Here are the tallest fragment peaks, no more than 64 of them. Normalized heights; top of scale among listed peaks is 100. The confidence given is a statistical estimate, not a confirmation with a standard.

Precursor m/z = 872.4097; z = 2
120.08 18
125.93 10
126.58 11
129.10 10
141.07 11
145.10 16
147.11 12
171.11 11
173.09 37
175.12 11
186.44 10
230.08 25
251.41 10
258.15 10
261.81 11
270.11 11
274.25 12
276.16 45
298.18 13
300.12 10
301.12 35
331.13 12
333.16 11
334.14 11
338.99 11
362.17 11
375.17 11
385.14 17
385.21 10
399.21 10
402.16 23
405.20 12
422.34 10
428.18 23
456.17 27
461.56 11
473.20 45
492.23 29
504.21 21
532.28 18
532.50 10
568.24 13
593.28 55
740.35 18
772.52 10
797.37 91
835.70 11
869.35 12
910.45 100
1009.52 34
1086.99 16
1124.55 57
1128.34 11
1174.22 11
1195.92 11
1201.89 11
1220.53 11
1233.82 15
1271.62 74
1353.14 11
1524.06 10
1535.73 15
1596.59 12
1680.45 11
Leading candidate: ATDNAFDVLGFTSEEK
Estimated confidence: 99%
Formula: C76H114N18O29
Theoretical neutral mass: 1742.7999 Da
Precursor error: +2.8 ppm
Matched intensity: 67%
Backbone bonds with an ion: 13 of 15
Protein: Myosin-7 (MYH7, P12883)
Position in protein: 331-346
Taxon: Homo sapiens
Neutral mass: 1742.805 Da
Order not shown by the fragments: A1-T2, D3-N4
Annotated peaks:
y(8)	910.45
y(7)	797.37
y(11)	1271.62
y(10)	1124.55
y(5)	593.28
b(5)	473.20
y(2)	276.16
b(2)	173.09
DNA internal	301.12
y(9)	1009.52
y(4)	492.23
b(5)-NH3	456.17
DN internal	230.08
b(4)	402.16
immonium F	120.08
y(6)	740.35
b(4)-NH3	385.14
a(2)	145.10
y(3)	405.20
y(1)	147.11
TDN internal	331.13
LG internal	171.11
b(3)-H2O	270.11
AFD internal	334.14
FDV internal	362.17
NAF internal	333.16
DVLG internal	385.21
y(1)-H2O	129.10
y(2)-H2O	258.15

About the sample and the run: Organism(s): Homo sapiens. Sample conditions: clinical group: histologically normal; time: adult; material: heart; extract: basic reversed-phase peptide fractionation; method: basic reversed-phase fractionation, LTQ Orbitrap Elite; fraction: 09. The technique used to fragment the peptides was HCD.